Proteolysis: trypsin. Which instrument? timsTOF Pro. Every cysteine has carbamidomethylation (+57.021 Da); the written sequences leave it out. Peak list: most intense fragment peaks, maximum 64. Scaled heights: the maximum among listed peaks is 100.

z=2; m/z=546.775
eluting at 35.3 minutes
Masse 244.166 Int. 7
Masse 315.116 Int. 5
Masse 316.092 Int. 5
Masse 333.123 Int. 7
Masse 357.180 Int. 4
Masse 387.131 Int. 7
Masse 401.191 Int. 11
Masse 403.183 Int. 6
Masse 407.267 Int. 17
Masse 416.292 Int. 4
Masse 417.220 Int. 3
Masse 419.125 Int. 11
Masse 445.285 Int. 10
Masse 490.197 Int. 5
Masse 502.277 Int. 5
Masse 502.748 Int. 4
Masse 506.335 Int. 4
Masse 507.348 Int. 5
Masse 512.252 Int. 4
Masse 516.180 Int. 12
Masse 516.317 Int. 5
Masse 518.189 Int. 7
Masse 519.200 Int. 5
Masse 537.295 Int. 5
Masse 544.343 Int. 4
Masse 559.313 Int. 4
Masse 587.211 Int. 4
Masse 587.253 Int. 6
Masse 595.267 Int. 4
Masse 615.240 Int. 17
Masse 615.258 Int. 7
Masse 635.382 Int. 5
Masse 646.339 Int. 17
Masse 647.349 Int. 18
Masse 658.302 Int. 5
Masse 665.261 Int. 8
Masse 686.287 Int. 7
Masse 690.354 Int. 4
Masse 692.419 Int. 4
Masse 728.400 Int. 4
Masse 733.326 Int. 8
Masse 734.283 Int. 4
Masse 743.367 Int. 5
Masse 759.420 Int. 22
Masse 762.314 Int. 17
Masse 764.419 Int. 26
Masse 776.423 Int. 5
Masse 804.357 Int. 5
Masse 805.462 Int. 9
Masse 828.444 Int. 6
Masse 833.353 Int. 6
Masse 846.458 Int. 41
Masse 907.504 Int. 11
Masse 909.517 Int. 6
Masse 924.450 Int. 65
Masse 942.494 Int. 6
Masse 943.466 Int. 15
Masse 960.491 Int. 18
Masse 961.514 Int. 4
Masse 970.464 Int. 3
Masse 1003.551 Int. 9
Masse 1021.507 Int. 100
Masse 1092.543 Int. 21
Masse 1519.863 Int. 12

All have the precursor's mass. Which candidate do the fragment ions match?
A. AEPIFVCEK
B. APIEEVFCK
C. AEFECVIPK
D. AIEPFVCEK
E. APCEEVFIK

E, that is, APCEEVFIK. b and y ions with a match: 1 for A, 2 for B, 2 for C, 1 for D and 9 for E.

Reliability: high, 99%
Fragment annotation: 1021.507 -> y8, 924.450 -> y7, 764.419 -> y6, 1092.543 -> precursor, 407.267 -> y3, 762.314 -> PCEEVF internal, 516.180 -> PCEE internal, 419.125 -> CEE internal, 686.287 -> b6, 387.131 -> PCE internal, 833.353 -> b7, 635.382 -> y5, 502.748 -> y8-NH3 2+, 587.211 -> b5, 506.335 -> y4